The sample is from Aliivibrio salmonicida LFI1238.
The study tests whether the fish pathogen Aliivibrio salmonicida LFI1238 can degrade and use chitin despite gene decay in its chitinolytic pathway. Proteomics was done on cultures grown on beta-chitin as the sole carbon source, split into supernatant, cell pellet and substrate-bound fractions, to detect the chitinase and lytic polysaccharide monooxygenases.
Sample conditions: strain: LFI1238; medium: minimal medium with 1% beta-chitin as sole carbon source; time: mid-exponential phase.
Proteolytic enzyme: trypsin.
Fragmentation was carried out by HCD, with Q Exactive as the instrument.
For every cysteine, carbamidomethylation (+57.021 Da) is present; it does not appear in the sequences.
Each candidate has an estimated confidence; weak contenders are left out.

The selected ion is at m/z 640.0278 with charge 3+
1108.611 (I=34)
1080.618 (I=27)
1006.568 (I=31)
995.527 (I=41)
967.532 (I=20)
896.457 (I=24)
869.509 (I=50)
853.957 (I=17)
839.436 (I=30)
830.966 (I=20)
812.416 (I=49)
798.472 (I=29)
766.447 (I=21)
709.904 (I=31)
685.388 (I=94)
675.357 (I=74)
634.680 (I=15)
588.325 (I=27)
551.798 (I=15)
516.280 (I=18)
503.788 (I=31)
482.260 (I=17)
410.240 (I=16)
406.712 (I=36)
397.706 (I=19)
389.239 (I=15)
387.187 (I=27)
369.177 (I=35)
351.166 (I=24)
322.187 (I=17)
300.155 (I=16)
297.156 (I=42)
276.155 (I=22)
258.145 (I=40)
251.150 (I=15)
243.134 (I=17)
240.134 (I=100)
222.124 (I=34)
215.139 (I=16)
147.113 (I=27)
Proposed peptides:
1. EKEIVEALHALPAQIEK | 99%
PTMs: none | Precursor mass error: +2.3 ppm | Bonds covered: 10 of 16 | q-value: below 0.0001 | From protein: Glutamine--fructose-6-phosphate aminotransferase [isomerizing] (glmS, B6EN88) | Residues: 432-448 | Species: Aliivibrio salmonicida
Peaks accounted for: 240.134: b2-H2O, 685.388: y6, 869.509: y8, 297.156: internal-PAQ, 258.145: b2, 369.177: b3-H2O, 503.788: y9²⁺, 709.904: y13²⁺, 1006.568: y9, 798.472: y7, 147.113: y1, 387.187: b3, 276.155: y2, 766.447: y14²⁺, 830.966: y15²⁺, 516.280: b9-H2O²⁺, 322.187: internal-ALH, 482.260: b4-H2O, 243.134: internal-EI, 300.155: internal-VEA, 410.240: internal-LPAQ, 215.139: internal-EI-CO, 251.150: internal-LH, 389.239: y3, 551.798: b10-H2O²⁺
Likely interfering peptide: GGVSLRPGDGVIHSWLNR (3+, m/z 640.68): 588.325: y4, 675.357: y5, 812.416: y6, 839.436: b9, 896.457: b10, 995.527: b11, 1108.611: b12